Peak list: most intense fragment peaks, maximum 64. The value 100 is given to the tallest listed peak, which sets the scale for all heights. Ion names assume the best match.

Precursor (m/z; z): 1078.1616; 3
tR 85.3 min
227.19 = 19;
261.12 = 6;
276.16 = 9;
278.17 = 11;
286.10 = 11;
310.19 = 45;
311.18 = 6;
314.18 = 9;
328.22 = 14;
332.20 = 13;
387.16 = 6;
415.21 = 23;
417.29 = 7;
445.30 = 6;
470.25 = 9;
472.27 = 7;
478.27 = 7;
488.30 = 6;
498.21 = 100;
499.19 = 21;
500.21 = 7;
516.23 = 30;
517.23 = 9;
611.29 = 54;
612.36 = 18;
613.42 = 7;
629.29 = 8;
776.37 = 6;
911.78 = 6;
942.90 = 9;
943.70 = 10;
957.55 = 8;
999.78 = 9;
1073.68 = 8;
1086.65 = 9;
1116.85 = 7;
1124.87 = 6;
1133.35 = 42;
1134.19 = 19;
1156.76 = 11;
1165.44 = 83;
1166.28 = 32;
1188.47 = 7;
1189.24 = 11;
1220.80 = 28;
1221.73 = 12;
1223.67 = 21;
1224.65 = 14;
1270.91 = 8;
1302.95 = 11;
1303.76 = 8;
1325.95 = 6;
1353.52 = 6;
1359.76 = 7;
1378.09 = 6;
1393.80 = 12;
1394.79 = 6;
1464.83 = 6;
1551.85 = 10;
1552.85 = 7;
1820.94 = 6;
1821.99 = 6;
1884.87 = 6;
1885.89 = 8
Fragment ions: {"y2+": 278.17, "y4+": 478.27, "y8+": 957.55, "y9+": 1086.65, "y10+": 1223.67, "y12+": 1393.80, "y13+": 1464.83, "y14+": 1551.85, "y17+": 1884.87, "y17++": 942.90, "y18++": 999.78, "y20++": 1116.85, "y21++": 1165.44, "y23++": 1302.95, "b2+": 286.10, "b3+": 415.21, "b4+": 516.23, "b5+": 629.29, "b6+": 776.37, "b21++": 1189.24, "b24++": 1378.09, "y2-NH3+": 261.12, "b4-H2O+": 498.21, "b5-H2O+": 611.29, "a3+": 387.16, "a4+": 488.30, "b4-H2O+ isotope": 499.19, "b4+ isotope": 517.23, "b5-H2O+ isotope": 612.36, "y10+ isotope": 1224.65, "y12+ isotope": 1394.79, "y17+ isotope": 1885.89}
Putative IDs: {"(+27.99)-C(+57.02)PETLFQPSFIGM(+15.99)ESAGIHETTYNSIMK": 0.90}
Molecular formula: C141H214N34O47S3
Precursor error: +2.1 ppm
Intensity explained: 58%
Bonds covered: 18 of 27
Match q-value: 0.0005

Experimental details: The origin of the sample is Homo sapiens. Experimental condition: material: skeletal muscle biopsy; clinical group: healthy (no neuromuscular disorder); extract: whole tissue protein lysate, tryptic digest. Protein digestion was performed with trypsin. How were the spectra acquired? On Orbitrap Fusion Lumos, using HCD. The fragment scans are low resolution (about ±0.5 m/z).